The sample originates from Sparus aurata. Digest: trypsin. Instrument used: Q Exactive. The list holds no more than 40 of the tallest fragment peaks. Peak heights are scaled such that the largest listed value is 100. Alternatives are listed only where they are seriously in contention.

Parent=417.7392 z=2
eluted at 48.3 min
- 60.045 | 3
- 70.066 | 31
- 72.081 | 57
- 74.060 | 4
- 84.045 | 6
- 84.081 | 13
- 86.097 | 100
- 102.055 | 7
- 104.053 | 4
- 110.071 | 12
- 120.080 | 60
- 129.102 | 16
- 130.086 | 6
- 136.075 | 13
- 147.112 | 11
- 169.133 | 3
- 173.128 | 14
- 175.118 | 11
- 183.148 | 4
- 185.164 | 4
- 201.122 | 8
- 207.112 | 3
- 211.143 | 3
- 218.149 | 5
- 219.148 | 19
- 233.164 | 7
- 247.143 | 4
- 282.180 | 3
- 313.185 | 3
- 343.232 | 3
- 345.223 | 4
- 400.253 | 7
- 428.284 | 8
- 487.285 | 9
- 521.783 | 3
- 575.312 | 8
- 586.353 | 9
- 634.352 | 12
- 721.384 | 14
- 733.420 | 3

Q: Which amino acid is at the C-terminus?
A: Lysine [K].

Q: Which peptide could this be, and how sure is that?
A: {"LSFSGPVK": "99%"}

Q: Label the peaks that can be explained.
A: imm. S at 60.045; imm. P at 70.066; imm. V at 72.081; imm. K-NH3 at 84.081; imm. L/I at 86.097; imm. F at 120.080; y1-H2O at 129.102; y1-NH3 at 130.086; y1 at 147.112; a2 at 173.128; b2 at 201.122; y3 at 343.232; y4 at 400.253; y5 at 487.285; y6 at 634.352; y7 at 721.384

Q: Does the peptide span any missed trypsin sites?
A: Missed sites: 0.